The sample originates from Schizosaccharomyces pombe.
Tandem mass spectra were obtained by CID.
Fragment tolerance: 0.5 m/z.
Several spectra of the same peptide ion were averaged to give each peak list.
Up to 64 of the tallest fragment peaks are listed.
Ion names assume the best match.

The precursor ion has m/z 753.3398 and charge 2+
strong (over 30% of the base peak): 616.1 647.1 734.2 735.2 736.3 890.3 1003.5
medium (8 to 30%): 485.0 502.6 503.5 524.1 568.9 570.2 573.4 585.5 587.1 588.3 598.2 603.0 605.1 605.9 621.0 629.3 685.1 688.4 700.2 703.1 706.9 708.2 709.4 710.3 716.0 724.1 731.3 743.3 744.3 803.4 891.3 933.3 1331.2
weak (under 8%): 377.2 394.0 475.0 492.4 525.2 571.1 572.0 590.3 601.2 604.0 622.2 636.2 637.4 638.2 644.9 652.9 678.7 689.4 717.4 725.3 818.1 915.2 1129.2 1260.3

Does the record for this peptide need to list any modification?
Reportable modification: yes; carbamidomethylation on C2.

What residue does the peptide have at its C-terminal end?
Arginine [R].

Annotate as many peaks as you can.
377.2 y3+ +MAR, 573.4 y5+ +PV, 688.4 y6+ +D, 803.4 y7+ +D, 890.3 y8+ +S, 1003.5 y9+ +L, 644.9 y12++ +DGL, 616.1 b6+, 703.1 b7+ +S, 933.3 b9+ +DD, 485.0 b5-H2O+, 598.2 b6-H2O+, 915.2 b9-H2O+, 744.3 prec-H2O++, 689.4 y6+ 13C, 891.3 y8+ 13C

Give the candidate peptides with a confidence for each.
GC[+57.0215]DGLLSDDPVMAR
Assignment confidence: firm

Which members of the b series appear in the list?
b6, b7 and b9.

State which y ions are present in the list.
y3, y5, y6, y7, y8, y9 and y12.

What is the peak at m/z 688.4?
Identity of m/z 688.4: y6+ - the last 6 residues (DPVMAR), charge 1+.

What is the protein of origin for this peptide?
Phosphatidylglycerol phospholipase C (SPAC4D7.02c, O14169), residues 256 to 269.